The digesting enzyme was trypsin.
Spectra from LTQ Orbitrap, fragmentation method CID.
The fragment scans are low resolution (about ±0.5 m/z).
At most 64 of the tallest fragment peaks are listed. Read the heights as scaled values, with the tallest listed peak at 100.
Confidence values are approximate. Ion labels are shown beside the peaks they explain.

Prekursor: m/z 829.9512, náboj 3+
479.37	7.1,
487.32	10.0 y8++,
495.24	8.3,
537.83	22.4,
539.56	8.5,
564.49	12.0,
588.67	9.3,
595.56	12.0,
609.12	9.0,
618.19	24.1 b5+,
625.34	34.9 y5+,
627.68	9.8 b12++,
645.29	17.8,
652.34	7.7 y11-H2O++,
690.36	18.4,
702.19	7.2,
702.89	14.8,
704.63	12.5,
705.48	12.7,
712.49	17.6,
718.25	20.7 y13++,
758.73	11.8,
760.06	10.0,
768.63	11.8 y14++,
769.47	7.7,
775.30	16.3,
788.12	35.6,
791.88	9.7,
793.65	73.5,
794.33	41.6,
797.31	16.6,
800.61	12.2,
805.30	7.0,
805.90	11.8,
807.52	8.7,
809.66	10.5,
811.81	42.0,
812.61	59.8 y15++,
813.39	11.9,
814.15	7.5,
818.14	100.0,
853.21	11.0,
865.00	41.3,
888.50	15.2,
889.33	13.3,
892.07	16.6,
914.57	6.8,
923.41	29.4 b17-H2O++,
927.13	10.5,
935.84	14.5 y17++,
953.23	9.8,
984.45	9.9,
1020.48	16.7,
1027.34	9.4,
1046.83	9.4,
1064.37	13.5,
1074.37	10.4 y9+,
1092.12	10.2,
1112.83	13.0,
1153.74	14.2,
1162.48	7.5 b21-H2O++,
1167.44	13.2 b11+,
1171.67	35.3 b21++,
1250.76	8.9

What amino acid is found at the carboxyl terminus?
Lysine (K).

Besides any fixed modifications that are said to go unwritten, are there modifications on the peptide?
Yes, record carbamidomethylation on C5, carbamidomethylation on C7, carbamidomethylation on C13, carbamidomethylation on C15, carbamidomethylation on C19 and carbamidomethylation on C21.

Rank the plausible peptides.
* MDPNC(cam)SC(cam)STGGSC(cam)TC(cam)TSSC(cam)AC(cam)K, 99%

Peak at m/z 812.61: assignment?
The m/z 812.61 peak is y15++, meaning the last 15 residues (STGGSCTCTSSCACK), charge 2+.